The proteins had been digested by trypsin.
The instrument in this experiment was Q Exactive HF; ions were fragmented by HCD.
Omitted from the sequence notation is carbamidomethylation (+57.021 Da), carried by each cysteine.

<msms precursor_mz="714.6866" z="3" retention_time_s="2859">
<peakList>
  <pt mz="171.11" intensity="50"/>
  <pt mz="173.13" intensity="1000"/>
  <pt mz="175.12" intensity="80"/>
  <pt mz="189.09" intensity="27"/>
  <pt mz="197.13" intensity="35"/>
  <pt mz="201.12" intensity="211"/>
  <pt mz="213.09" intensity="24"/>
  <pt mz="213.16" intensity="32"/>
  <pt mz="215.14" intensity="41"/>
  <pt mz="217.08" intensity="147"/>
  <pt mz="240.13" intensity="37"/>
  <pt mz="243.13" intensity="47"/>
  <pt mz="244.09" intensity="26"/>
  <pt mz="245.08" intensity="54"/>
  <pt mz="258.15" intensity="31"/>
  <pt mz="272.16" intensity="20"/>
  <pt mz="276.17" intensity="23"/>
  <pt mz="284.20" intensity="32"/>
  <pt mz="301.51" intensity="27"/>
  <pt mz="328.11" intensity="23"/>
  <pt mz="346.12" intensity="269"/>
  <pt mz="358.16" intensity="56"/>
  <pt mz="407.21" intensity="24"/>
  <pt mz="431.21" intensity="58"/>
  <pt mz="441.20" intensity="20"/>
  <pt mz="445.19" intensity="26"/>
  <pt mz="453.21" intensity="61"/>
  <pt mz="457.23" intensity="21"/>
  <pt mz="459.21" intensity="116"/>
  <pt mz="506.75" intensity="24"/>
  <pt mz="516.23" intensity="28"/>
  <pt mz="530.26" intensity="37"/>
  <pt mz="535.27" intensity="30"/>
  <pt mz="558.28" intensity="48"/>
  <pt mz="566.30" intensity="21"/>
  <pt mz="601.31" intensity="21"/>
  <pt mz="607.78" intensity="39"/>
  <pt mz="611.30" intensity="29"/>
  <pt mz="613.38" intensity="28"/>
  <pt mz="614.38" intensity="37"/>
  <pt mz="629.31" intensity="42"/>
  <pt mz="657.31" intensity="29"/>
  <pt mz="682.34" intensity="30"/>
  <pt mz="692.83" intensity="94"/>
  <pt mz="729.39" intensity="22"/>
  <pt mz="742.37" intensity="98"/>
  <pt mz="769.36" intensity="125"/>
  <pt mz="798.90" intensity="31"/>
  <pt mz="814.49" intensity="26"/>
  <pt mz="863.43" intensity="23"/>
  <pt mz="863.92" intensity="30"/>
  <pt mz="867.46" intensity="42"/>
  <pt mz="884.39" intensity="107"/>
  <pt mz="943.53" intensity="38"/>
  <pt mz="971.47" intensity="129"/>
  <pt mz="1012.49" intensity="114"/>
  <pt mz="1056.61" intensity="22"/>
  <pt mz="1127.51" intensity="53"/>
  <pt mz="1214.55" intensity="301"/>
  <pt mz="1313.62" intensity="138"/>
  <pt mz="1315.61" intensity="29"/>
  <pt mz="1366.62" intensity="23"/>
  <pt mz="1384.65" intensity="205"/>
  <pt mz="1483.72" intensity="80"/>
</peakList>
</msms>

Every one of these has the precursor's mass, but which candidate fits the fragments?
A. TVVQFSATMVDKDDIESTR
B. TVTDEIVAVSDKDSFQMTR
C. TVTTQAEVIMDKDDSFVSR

Candidate B: TVTDEIVAVSDKDSFQMTR.

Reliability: 99%
Annotation:
ion	m/z
y(1)	175.12
y(2)	276.17
y(3)	407.21
y(4)	535.27
y(5)	682.34
y(6)	769.36
y(7)	884.39
y(8)	1012.49
y(8) 2+	506.75
y(9)	1127.51
y(10)	1214.55
y(10) 2+	607.78
y(11)	1313.62
y(11) 2+	657.31
y(12)	1384.65
y(12) 2+	692.83
y(13)	1483.72
y(13) 2+	742.37
y(14) 2+	798.90
y(15) 2+	863.43
y(17) 2+	971.47
b(2)	201.12
a(2)	173.13
int VA	171.11
int TD-CO	189.09
int IV	213.16
int EI-CO	215.14
int TD	217.08
int AVS-H2O	240.13
int EI	243.13
int DE	245.08
int AVS	258.15
int IVA	284.20
int TDE-H2O	328.11
int TDE	346.12
int DEI	358.16
int VTDE	445.19
int DEIV	457.23
int TDEI	459.21
y(15) 2+ 13C	863.92